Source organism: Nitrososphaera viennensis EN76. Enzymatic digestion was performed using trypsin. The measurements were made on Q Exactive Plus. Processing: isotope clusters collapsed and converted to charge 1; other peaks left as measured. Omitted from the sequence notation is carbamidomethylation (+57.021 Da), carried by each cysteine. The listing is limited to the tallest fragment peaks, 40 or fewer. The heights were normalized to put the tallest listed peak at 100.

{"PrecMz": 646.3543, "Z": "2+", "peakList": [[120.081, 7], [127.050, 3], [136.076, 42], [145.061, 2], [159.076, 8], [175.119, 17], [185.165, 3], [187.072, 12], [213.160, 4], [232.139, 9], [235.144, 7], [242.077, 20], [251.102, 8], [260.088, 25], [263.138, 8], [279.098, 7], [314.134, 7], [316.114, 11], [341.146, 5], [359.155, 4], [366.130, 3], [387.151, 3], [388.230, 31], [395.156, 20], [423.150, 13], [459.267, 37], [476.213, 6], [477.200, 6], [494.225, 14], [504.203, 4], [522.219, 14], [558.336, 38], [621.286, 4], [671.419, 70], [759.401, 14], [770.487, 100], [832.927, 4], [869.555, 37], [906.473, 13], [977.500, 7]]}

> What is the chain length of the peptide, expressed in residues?
Number of residues: 13.

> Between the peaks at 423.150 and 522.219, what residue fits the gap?
Difference 99.069, in line with valine (V) (residue mass 99.068).

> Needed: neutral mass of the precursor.
In daltons, 1290.694, from (m/z − 1.00728) × 2.

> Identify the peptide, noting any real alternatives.
GSDYVVLVAGVGR (99%)

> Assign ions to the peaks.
{"y1": 175.119, "y2": 232.139, "y4": 388.230, "y5": 459.267, "y6": 558.336, "y7": 671.419, "y8": 770.487, "y9": 869.555, "b2": 145.061, "b3": 260.088, "b4": 423.150, "b5": 522.219, "b6": 621.286, "b2-H2O": 127.050, "b3-H2O": 242.077, "b5-H2O": 504.203, "a4": 395.156, "a5": 494.225, "int VL-CO": 185.165, "int VL": 213.160, "int YV-CO": 235.144, "int DY-CO": 251.102, "int YV": 263.138, "int DY": 279.098, "int SDY": 366.130, "imm Y": 136.076}

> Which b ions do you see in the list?
b2, b3, b4, b5 and b6.

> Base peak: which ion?
Assignment for m/z 770.487: y8, i.e. the last 8 residues (VLVAGVGR), charge 1+.

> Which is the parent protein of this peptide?
Malate dehydrogenase (mdh, A0A060HG74), residues 68 to 80.

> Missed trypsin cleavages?
The peptide contains none.